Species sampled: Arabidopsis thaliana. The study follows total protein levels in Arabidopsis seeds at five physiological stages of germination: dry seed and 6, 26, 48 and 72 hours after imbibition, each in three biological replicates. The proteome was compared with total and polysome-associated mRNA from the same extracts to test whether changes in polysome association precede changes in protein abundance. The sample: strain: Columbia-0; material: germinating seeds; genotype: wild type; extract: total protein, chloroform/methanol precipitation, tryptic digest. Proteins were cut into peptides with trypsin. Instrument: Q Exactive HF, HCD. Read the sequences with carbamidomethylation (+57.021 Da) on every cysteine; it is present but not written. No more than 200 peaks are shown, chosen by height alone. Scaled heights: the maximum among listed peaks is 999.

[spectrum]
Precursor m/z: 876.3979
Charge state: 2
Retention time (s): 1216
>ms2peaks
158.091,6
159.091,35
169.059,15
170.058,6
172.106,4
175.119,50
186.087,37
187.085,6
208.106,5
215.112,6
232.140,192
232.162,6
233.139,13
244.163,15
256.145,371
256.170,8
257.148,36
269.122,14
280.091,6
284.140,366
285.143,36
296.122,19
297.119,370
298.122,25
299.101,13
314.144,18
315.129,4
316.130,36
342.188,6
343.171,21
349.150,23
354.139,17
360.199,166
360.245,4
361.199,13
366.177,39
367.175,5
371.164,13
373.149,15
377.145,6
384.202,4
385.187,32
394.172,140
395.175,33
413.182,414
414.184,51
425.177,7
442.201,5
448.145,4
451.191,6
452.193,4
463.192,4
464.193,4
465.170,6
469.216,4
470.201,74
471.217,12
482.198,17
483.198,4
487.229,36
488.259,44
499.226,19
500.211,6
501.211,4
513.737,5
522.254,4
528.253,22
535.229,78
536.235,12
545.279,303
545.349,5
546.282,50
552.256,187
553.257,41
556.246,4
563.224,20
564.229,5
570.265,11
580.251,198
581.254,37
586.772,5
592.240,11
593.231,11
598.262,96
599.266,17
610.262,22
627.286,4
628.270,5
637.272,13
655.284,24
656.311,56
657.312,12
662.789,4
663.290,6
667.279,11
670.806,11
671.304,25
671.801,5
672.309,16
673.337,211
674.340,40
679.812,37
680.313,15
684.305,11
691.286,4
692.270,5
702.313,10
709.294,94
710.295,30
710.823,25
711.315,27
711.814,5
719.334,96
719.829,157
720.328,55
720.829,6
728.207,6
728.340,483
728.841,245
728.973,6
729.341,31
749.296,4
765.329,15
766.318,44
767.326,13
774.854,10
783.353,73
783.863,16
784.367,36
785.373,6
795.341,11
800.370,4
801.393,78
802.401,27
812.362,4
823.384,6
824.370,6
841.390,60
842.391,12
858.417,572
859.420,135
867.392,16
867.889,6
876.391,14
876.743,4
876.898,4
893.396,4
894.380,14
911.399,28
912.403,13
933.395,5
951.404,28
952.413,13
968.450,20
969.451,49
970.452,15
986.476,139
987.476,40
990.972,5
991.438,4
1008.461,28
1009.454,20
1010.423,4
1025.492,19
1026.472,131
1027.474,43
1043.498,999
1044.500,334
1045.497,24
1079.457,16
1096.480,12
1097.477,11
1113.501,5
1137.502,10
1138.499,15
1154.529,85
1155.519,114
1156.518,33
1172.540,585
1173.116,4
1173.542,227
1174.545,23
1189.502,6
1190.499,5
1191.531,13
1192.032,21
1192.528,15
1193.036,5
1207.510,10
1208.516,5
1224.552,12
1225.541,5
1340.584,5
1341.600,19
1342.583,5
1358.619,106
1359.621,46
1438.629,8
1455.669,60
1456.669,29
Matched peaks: 175.119 y1 +R, 232.140 y2 +G, 360.199 y3 +Q, 488.259 y4 +Q, 545.279 y5 +G, 673.337 y6 +Q, 801.393 y7 +Q, 858.417 y8 +G, 986.476 y9 +Q, 1043.498 y10 +G, 522.254 y10 2+, 1172.540 y11 +E, 586.772 y11 2+, 1358.619 y12 +W, 679.812 y12 2+, 1455.669 y13 +P, 728.340 y13 2+, 169.059 b2 +[Gln->pyro-Glu]-QG, 297.119 b3 +Q, 394.172 b4 +P, 580.251 b5 +W, 709.294 b6 +E, 766.318 b7 +G, 894.380 b8 +Q, 951.404 b9 +G, 1079.457 b10 +Q, 1207.510 b11 +Q, 158.091 y1-NH3, 215.112 y2-NH3, 342.188 y3-H2O, 343.171 y3-NH3, 528.253 y5-NH3, 656.311 y6-NH3, 784.367 y7-NH3, 841.390 y8-NH3, 969.451 y9-NH3, 1026.472 y10-NH3, 513.737 y10-NH3 2+, 1154.529 y11-H2O, 1155.519 y11-NH3, 1341.600 y12-NH3, 670.806 y12-H2O 2+, 671.304 y12-NH3 2+, 719.334 y13-H2O 2+, 719.829 y13-NH3 2+, 812.362 y15-NH3 2+, 280.091 b3-NH3, 377.145 b4-NH3, 563.224 b5-NH3, 691.286 b6-H2O, 692.270 b6-NH3, 749.296 b7-NH3, 1189.502 b11-H2O, 269.122 a3, 366.177 a4, 552.256 a5, 867.392 p-H2O 2+, 876.391 p 2+, 186.087 internal-GQ, 256.145 internal-PW-CO, 284.140 internal-PW, 314.144 internal-QGQ, 315.129 internal-EGQ, 316.130 internal-WE, 371.164 internal-GQGQ, 373.149 internal-WEG, 395.175 internal-PWE-H2O, 413.182 internal-PWE, 469.216 internal-GQPW, 470.201 internal-PWEG, 501.211 internal-WEGQ, 598.262 internal-PWEGQ, 655.284 internal-PWEGQG, 159.091 W immonium, 257.148 internal-PW-CO isotope, 285.143 internal-PW isotope, 298.122 b3 isotope, 361.199 y3 isotope, 414.184 internal-PWE isotope, 546.282 y5 isotope, 553.257 a5 isotope, 564.229 b5-NH3 isotope, 581.254 b5 isotope, 599.266 internal-PWEGQ isotope, 657.312 y6-NH3 isotope, 671.801 y12-NH3 2+ isotope, 674.340 y6 isotope, 680.313 y12 2+ isotope, 710.295 b6 isotope, 720.328 y13-NH3 2+ isotope, 720.829 y13-NH3 2+ 2nd isotope, 728.841 y13 2+ isotope, 729.341 y13 2+ 2nd isotope, 767.326 b7 isotope, 785.373 y7-NH3 isotope, 802.401 y7 isotope, 842.391 y8-NH3 isotope, 859.420 y8 isotope, 867.889 p-H2O 2+ isotope, 876.898 p 2+ isotope, 952.413 b9 isotope, 970.452 y9-NH3 isotope, 987.476 y9 isotope, 1027.474 y10-NH3 isotope, 1044.500 y10 isotope, 1045.497 y10 2nd isotope, 1156.518 y11-NH3 isotope, 1173.542 y11 isotope, 1174.545 y11 2nd isotope, 1190.499 b11-H2O isotope, 1208.516 b11 isotope, 1359.621 y12 isotope, 1456.669 y13 isotope
Top candidate: [Gln->pyro-Glu]-QGQPWEGQGQQGQQGR
Chance of being right: 99%
Lower-ranked matches: -
Molecular formula: C72H106N26O26 | Explained intensity: 90% | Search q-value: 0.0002